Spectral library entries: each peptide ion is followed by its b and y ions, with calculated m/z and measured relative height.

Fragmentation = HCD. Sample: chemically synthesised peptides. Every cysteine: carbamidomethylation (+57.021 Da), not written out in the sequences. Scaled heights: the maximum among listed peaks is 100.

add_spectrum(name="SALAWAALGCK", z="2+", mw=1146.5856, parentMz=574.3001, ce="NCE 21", moz=[147.113, 159.076, 272.160, 307.143, 343.198, 364.165, 403.205, 438.723, 477.249, 495.266, 529.277, 530.784, 548.286, 619.323, 671.351, 784.435, 805.403, 841.457, 876.440, 989.524, 1001.487], abundance=[7, 18, 55, 7, 50, 31, 11, 3, 16, 39, 20, 2, 45, 66, 7, 9, 100, 3, 71, 21, 4], annotation=["y1", "b2", "b3", "y2", "b4", "y3", "y7++", "y8++", "y4", "y9++", "b5", "y10++", "y5", "y6", "b7", "b8", "y7", "b9", "y8", "y9", "b10"])

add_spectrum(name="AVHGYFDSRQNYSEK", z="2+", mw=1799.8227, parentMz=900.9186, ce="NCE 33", moz=[147.113, 308.172, 363.187, 365.193, 528.257, 638.297, 719.829, 747.336, 790.352, 815.866, 865.400, 1011.485, 1126.512, 1273.581, 1436.644, 1438.650, 1493.666], abundance=[10, 62, 19, 26, 19, 11, 13, 16, 16, 100, 15, 48, 11, 23, 18, 15, 64], annotation=["y1", "b3", "y3", "b4", "b5", "b11++", "b12++", "y12++", "b7", "y13++", "y14++", "y8", "y9", "y10", "y11", "b12", "y12"])

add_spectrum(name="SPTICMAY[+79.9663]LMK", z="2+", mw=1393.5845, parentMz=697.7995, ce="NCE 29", moz=[147.113, 185.092, 278.153, 286.140, 391.237, 399.224, 498.691, 555.233, 634.267, 654.284, 705.304, 836.345, 996.375, 1004.362, 1109.459, 1210.507], abundance=[12, 21, 11, 22, 4, 8, 11, 4, 10, 38, 26, 31, 100, 3, 39, 35], annotation=["y1", "b2", "y2", "b3", "y3", "b4", "y7++", "y8++", "y4", "y10++", "y5", "y6", "y7", "b8", "y8", "y9"])

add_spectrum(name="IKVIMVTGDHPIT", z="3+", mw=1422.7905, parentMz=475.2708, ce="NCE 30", moz=[120.066, 233.150, 242.186, 293.193, 330.202, 341.255, 370.682, 393.251, 454.339, 467.261, 547.805, 582.288, 585.379, 596.331, 639.310, 652.873, 655.860, 684.448, 740.357, 839.426, 957.544, 970.466, 1094.603], abundance=[35, 3, 17, 4, 35, 17, 15, 3, 15, 12, 4, 7, 56, 2, 60, 2, 2, 18, 100, 17, 1, 2, 2], annotation=["y1", "y2", "b2", "b5++", "y3", "b3", "y7++", "b7++", "b4", "y4", "b10++", "y5", "b5", "b11++", "y6", "b12++", "y12++", "b6", "y7", "y8", "b9", "y9", "b10"])

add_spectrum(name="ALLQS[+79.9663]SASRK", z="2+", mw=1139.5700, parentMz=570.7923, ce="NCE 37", moz=[147.113, 185.128, 298.213, 303.214, 390.246, 461.283, 478.732, 535.274, 548.315, 715.313, 956.456], abundance=[19, 100, 17, 8, 15, 19, 17, 6, 56, 20, 12], annotation=["y1", "b2", "b3", "y2", "y3", "y4", "y8++", "y9++", "y5", "y6", "y8"])

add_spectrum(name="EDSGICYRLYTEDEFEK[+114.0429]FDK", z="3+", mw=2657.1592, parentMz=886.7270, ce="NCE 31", moz=[147.113, 245.077, 262.140, 332.109, 389.130, 409.208, 464.232, 502.214, 651.346, 701.312, 780.389, 801.841, 839.386, 917.436, 927.457, 981.409, 998.968, 1056.500, 1078.983, 1094.494, 1135.525, 1164.036, 1171.527, 1199.021, 1207.552, 1257.557, 1265.066, 1300.569, 1358.604, 1401.617, 1487.647, 1564.680], abundance=[11, 28, 18, 5, 11, 27, 7, 8, 33, 2, 29, 3, 5, 16, 38, 6, 28, 21, 100, 7, 15, 27, 24, 7, 37, 5, 8, 13, 5, 18, 3, 4], annotation=["y1", "b2", "y2", "b3", "b4", "y3", "y6++", "b5", "y4", "y10++", "y5", "b13++", "y12++", "y13++", "y6", "b8", "y14++", "y7", "y15++", "b9", "y16++", "y17++", "y8", "b18++", "y18++", "b10", "y19++", "y9", "b11", "y10", "b12", "y11"])

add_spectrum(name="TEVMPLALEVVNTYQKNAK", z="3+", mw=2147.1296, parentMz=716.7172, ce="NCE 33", moz=[147.113, 218.150, 231.098, 330.166, 332.193, 460.288, 533.288, 582.822, 588.346, 647.344, 703.886, 739.404, 751.410, 795.946, 844.473, 852.457, 909.993, 959.527, 966.500, 1065.569, 1164.637, 1293.680, 1406.764, 1477.801], abundance=[6, 3, 100, 45, 6, 8, 1, 1, 4, 3, 5, 14, 6, 6, 49, 8, 10, 4, 21, 19, 13, 11, 7, 5], annotation=["y1", "y2", "b2", "b3", "y3", "y4", "y9++", "y10++", "y5", "y11++", "y12++", "y13++", "y6", "y14++", "y15++", "y7", "y16++", "y17++", "y8", "y9", "y10", "y11", "y12", "y13"])

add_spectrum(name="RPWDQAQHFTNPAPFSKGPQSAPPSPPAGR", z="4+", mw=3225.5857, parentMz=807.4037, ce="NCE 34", moz=[175.119, 389.714, 497.283, 510.244, 555.267, 583.778, 634.302, 681.368, 683.326, 691.323, 717.378, 739.850, 754.363, 775.368, 778.421, 839.439, 849.458, 874.958, 882.422, 897.429, 923.484, 936.490, 1004.992, 1019.481, 1161.601, 1218.623, 1381.640, 1677.871], abundance=[17, 30, 20, 34, 21, 14, 8, 33, 16, 47, 11, 14, 17, 13, 100, 20, 14, 8, 55, 7, 25, 17, 25, 12, 13, 29, 9, 8], annotation=["y1", "y8++", "y5", "b8++", "b4", "b9++", "b10++", "y7", "b5", "b11++", "y15++", "b12++", "b6", "b13++", "y8", "y17++", "y9", "y18++", "b7", "b15++", "y19++", "y10", "b17++", "b8", "y12", "y13", "b11", "y17"])

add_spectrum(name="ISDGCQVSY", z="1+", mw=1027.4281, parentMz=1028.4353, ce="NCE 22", moz=[496.240, 533.202, 656.271, 661.261, 713.292, 760.329, 828.319, 847.361, 915.351], abundance=[8, 5, 3, 30, 3, 100, 7, 28, 4], annotation=["y4", "b5", "y5", "b6", "y6", "b7", "y7", "b8", "y8"])

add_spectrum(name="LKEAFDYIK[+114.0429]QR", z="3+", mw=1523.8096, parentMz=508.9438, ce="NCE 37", moz=[175.119, 242.186, 273.161, 303.178, 329.703, 352.684, 371.229, 411.235, 442.266, 545.315, 589.334, 658.399, 704.361, 821.463, 867.425, 936.490, 1083.558, 1154.595, 1283.638], abundance=[18, 7, 1, 31, 3, 2, 5, 1, 3, 100, 3, 28, 10, 10, 5, 7, 2, 2, 1], annotation=["y1", "b2", "y3++", "y2", "y4++", "b6++", "b3", "y5++", "b4", "y3", "b5", "y4", "b6", "y5", "b7", "y6", "y7", "y8", "y9"])

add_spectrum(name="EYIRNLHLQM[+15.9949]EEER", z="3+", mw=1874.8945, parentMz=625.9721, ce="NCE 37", moz=[175.119, 304.162, 433.204, 463.746, 520.288, 544.245, 584.317, 676.341, 709.282, 789.425, 837.341, 851.399, 926.484, 950.425, 1039.568], abundance=[35, 38, 16, 48, 14, 10, 11, 37, 14, 100, 18, 12, 55, 9, 9], annotation=["y1", "y2", "y3", "b7++", "b8++", "y8++", "b9++", "b5", "y5", "b6", "y6", "b13++", "b7", "y7", "b8"])

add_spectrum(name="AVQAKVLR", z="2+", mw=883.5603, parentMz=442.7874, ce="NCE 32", moz=[171.113, 175.119, 288.203, 299.171, 357.735, 387.271, 407.269, 515.366, 586.404, 714.462], abundance=[29, 58, 16, 18, 15, 23, 13, 43, 79, 100], annotation=["b2", "y1", "y2", "b3", "y6++", "y3", "y7++", "y4", "y5", "y6"])